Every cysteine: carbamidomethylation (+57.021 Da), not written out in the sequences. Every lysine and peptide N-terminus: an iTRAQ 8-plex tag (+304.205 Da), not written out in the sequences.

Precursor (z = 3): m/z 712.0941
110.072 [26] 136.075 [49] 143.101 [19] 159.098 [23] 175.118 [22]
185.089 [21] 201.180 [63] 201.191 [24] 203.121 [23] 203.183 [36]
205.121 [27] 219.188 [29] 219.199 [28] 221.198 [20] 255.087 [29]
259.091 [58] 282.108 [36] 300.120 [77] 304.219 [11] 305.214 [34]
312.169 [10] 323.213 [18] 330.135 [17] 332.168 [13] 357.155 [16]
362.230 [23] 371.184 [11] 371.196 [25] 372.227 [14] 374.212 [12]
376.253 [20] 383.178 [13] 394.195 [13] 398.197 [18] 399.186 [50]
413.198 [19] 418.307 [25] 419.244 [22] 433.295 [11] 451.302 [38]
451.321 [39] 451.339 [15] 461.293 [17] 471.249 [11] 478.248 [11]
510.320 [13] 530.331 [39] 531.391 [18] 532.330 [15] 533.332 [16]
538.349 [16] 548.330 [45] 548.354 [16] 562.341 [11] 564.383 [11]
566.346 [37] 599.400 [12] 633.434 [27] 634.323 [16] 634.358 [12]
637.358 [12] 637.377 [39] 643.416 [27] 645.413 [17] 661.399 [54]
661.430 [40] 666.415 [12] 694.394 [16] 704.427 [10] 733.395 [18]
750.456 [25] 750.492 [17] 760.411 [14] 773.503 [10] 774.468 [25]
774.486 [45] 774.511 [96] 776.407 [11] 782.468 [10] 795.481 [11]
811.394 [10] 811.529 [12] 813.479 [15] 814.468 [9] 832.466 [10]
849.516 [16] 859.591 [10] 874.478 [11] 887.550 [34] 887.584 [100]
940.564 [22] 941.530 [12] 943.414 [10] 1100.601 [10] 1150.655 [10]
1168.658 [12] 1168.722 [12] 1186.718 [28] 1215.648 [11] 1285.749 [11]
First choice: GVSLLLPSDVVIADK - 99%
Modifications: only the fixed ones; Elemental formula: C83[13C]14H168N22[15N]2O28; Monoisotopic mass: 2133.2870 Da; Backbone bonds with an ion: 12 of 14; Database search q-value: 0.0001; Observed mass: 2133.260 Da; Stretches of unproven order: V2-S3, S8-D9
Annotation: internal PSD-18 282.108, internal PSD 300.120, b1 362.230, internal PSDV 399.186, internal LPSD 413.198, y1 451.321, b3-18 530.331, b3 548.330, y2 566.346, y3 637.377, b4-18 643.416, b4 661.430, y4 750.456, b5 774.511, a6 859.591, b6 887.584, y8 1150.655, b9 1186.718, b10 1285.749

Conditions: The biological source of the sample is Arachis hypogaea. The sample: run type: fraction series; material: shell; extract: high-pH reversed-phase peptide fraction; itraq channels: mixed treatment conditions. Cleaved with trypsin. The instrument used was TripleTOF 5600.